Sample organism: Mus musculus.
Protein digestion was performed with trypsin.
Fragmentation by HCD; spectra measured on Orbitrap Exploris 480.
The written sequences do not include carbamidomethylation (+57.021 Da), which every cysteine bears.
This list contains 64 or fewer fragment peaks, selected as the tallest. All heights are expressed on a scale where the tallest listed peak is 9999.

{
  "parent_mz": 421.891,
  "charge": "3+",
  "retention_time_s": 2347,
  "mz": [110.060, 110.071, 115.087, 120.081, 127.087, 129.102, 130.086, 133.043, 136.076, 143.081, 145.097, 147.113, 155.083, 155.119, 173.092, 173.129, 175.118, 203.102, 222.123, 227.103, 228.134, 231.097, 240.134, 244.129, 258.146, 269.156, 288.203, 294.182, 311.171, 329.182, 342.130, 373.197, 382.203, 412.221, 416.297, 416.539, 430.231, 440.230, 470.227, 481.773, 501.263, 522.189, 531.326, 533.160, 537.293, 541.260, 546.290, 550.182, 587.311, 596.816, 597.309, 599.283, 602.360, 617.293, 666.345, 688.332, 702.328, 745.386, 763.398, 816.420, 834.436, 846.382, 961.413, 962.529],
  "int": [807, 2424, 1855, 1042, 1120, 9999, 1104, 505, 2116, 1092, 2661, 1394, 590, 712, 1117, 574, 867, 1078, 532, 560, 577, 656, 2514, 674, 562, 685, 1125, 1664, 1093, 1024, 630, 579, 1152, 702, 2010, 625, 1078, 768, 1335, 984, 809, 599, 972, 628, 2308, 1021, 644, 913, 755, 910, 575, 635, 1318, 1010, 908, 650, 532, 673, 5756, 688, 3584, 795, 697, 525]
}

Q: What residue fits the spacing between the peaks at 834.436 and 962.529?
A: Spacing 128.093 -> lysine (K), residue mass 128.095.

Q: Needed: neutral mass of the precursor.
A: The neutral mass is 1262.651 Da, from (m/z − 1.00728) × 3.

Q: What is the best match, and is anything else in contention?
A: ATEKAPEDKFK - 99%

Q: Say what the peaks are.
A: y1 +K (147.113); y2 +F (294.182); y4++ +DK (269.156); y5 +E (666.345); y6 +P (763.398); y6++ (382.203); y7 +A (834.436); y8 +K (962.529); y8++ (481.773); y9++ +E (546.290); y10++ +T (596.816); b2 +AT (173.092); b4 +EK (430.231); b5 +A (501.263); y1-H2O (129.102); y1-NH3 (130.086); y6-H2O (745.386); y6-H2O++ (373.197); y7-H2O (816.420); b2-H2O (155.083); b4-H2O (412.221); a2 (145.097); internal-EKA-H2O (311.171); internal-EKA (329.182); internal-PED (342.130); internal-PEDK (470.227); internal-PEDKF (617.293); F immonium (120.081)

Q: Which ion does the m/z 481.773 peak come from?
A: Peak m/z 481.773 -> y8++: the last 8 residues (KAPEDKFK), charge 2+.